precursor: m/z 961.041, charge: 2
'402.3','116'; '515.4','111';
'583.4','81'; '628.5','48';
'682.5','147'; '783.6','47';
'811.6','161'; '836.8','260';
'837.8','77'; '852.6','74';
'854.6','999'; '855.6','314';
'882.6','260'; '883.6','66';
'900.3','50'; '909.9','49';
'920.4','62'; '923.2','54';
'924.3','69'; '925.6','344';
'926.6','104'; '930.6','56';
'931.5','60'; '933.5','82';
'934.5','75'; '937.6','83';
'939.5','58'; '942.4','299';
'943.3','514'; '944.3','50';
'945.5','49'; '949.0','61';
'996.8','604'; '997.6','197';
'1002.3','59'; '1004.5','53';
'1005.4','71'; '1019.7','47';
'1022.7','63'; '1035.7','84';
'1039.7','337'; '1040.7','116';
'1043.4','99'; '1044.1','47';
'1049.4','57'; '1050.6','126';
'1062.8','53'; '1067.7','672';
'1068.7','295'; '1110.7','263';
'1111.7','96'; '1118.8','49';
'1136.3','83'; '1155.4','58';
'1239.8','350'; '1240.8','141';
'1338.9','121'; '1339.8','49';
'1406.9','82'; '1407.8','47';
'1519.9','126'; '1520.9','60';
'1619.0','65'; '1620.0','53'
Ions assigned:
402.3  y_3
515.4  y_4
628.5  y_5
854.6  y_7
925.6  y_8
1039.7  y_9
1110.7  y_10
1239.8  y_11
1338.9  y_12
583.4  b_6
682.5  b_7
811.6  b_8
882.6  b_9
996.8  b_10
1067.7  b_11
1406.9  b_14
1519.9  b_15
1619.0  b_16
1022.7  y_9-NH3
1050.6  b_11-NH3
783.6  a_8
855.6  y_7 isotope
883.6  b_9 isotope
926.6  y_8 isotope
997.6  b_10 isotope
1040.7  y_9 isotope
1068.7  b_11 isotope
1111.7  y_10 isotope
1240.8  y_11 isotope
1339.8  y_12 isotope
1407.8  b_14 isotope
1520.9  b_15 isotope
1620.0  b_16 isotope
Proposed peptide: GLVEALVEANAPELLVQR - high, 99%
Mods: none | Formula: C85H145N23O27 | Share of listed intensity explained: 70% | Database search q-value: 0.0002 | Protein: Beta-catenin-like protein 1 N-terminal domain-containing protein (CHLRE_02g093300v5, A0A2K3E1E8) | Species: Chlamydomonas reinhardtii | Precursor neutral mass: 1920.067 Da | Residues whose order the peaks leave open: G1-L6, P12-E13, Q17-R18

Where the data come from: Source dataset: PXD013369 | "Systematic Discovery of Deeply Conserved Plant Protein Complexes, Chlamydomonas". The sample was sourced from Chlamydomonas reinhardtii. Sample details: run type: fraction series; strain: UTEX 2337 (cell wall-less); material: whole cells; extract: nuclear extract (CelLytic PN kit); method: size exclusion fractionation (BioSep-SEC-s4000), Orbitrap Fusion; fraction: 27. Enzymatic digestion was performed using trypsin. Fragment m/z values are accurate only to about 0.5.